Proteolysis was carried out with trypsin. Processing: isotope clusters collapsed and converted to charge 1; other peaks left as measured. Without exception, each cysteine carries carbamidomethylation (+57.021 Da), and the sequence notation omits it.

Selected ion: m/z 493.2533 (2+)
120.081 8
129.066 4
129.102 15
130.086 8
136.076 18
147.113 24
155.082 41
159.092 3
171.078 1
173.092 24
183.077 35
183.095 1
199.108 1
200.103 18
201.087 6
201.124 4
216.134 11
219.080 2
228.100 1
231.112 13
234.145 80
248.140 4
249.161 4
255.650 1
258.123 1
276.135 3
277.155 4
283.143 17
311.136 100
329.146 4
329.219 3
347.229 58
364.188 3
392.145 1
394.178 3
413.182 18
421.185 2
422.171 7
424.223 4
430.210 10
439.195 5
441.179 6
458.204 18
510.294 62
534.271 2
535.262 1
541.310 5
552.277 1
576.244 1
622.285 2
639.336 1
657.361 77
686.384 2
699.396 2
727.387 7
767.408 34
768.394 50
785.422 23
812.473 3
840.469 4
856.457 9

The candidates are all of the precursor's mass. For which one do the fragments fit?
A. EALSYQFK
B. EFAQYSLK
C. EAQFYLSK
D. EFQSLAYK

C, EAQFYLSK. Ion types: b and y; matched: 4 for A, 5 for B, 10 for C and 2 for D.

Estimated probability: 99%
Fragment annotation: 311.136: b3-H2O; 234.145: y2; 657.361: y5; 510.294: y4; 347.229: y3; 768.394: y6-NH3; 183.077: b2-H2O; 767.408: y6-H2O; 173.092: a2; 147.113: y1; 785.422: y6; 136.076: Y immonium; 458.204: b4-H2O; 200.103: internal AQ; 129.102: y1-H2O; 216.134: y2-H2O; 856.457: y7; 130.086: y1-NH3; 120.081: F immonium; 201.087: b2; 424.223: internal FYL; 249.161: internal YL-CO; 329.146: b3; 201.124: internal LS; 248.140: internal QF-CO; 277.155: internal YL; 364.188: internal YLS; 329.219: y3-H2O; 276.135: internal QF; 255.650: y4++